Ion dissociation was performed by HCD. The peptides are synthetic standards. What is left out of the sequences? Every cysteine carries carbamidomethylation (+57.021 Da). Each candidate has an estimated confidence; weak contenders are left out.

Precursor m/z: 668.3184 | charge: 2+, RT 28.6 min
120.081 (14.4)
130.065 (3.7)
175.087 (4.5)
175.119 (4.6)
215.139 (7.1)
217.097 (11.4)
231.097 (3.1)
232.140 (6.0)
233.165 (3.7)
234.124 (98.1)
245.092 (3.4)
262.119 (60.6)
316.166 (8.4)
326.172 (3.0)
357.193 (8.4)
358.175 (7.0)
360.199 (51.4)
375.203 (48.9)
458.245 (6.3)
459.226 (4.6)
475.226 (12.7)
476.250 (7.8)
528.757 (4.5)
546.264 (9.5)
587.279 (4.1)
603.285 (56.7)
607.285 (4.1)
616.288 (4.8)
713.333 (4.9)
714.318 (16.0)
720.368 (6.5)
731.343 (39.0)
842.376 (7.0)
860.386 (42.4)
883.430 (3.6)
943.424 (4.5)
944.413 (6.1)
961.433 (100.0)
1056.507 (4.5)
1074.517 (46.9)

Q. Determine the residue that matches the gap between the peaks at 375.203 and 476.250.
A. Measured gap 101.047 versus residue mass 101.048: a match to threonine (T).

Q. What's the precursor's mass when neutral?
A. The m/z less the proton mass (1.00728), all multiplied by 2, is 1334.622 Da.

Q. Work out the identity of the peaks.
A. y_1 (175.119); y_2 (232.140); y_4 (360.199); y_5 (475.226); y_6 (546.264); y_7 (603.285); y_8 (731.343); y_9 (860.386); y_10 (961.433); y_11 (1074.517); b_2 (262.119); b_3 (375.203); b_4 (476.250); y_8-H2O (713.333); y_8-NH3 (714.318); y_9-H2O (842.376); y_10-H2O (943.424); y_10-NH3 (944.413); y_11-H2O (1056.507); y_11-H2O 2+ (528.757); b_2-NH3 (245.092); b_3-H2O (357.193); b_3-NH3 (358.175); b_4-H2O (458.245); b_4-NH3 (459.226); b_5-H2O (587.279); a_2 (234.124); internal-LT (215.139); internal-TE (231.097); imm F (120.081)

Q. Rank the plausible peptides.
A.
1) NFLTEQGADGAGR | high